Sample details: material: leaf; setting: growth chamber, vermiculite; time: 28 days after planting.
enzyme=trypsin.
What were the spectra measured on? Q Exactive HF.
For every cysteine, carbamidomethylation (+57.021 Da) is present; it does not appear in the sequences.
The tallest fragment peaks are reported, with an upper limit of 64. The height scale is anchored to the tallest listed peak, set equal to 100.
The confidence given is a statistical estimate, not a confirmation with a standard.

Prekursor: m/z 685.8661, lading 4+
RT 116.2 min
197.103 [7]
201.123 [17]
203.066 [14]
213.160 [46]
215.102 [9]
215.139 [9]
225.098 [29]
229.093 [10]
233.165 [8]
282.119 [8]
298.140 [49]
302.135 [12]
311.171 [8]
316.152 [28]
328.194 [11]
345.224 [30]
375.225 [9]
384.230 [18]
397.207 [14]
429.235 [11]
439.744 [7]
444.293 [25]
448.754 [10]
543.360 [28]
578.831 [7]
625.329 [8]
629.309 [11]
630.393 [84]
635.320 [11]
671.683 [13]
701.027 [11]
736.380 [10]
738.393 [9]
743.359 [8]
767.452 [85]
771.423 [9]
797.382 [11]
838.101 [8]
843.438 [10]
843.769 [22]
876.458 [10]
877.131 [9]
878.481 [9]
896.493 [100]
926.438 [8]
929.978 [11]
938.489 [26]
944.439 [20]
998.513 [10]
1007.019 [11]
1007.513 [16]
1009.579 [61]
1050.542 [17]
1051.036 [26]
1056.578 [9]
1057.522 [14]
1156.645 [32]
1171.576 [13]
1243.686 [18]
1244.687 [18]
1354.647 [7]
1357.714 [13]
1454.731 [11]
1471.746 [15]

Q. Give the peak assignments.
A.
m/z 896.493: y8
m/z 767.452: y7
m/z 630.393: y6
m/z 1009.579: y9
m/z 298.140: int DSI-H2O
m/z 213.160: b2
m/z 1156.645: y10
m/z 345.224: y3
m/z 225.098: int SH
m/z 543.360: y5
m/z 316.152: int DSI
m/z 938.489: y17++
m/z 1051.036: y19++ iso1
m/z 444.293: y4
m/z 843.769: y23+++ iso1
m/z 1244.687: y11 iso1
m/z 1243.686: y11
m/z 384.230: y7++
m/z 1050.542: y19++
m/z 201.123: int SI
m/z 1007.513: y18++ iso1
m/z 1471.746: y13
m/z 397.207: b4-H2O
m/z 203.066: int DS
m/z 1357.714: y12
m/z 671.683: y18+++
m/z 302.135: int VDS
m/z 1007.019: y18++
m/z 328.194: y3-NH3
m/z 929.978: y17-NH3++
m/z 1454.731: y13-NH3
m/z 429.235: int DSII
m/z 998.513: y18-NH3++
m/z 876.458: y24+++
m/z 843.438: y23+++
m/z 229.093: int NN
m/z 736.380: y13++
m/z 448.754: y8++
m/z 878.481: y8-H2O
m/z 215.102: int VD
m/z 375.225: y7-H2O++
m/z 738.393: y20+++
m/z 282.119: int SHG
m/z 439.744: y8-H2O++
m/z 197.103: int SH-CO
m/z 578.831: y10++

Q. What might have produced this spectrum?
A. IVDSIISHGSFLNNSFIEHSVVGIR
Assignment confidence: confident, 99%

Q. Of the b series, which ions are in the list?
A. b2.

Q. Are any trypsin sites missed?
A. No missed sites.

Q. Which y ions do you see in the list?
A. y3, y4, y5, y6, y7, y8, y9, y10, y11, y12, y13, y17, y18, y19, y20, y23 and y24.

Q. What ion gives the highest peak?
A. For m/z 896.493, the assignment is y8: the last 8 residues (EHSVVGIR), charge 1+.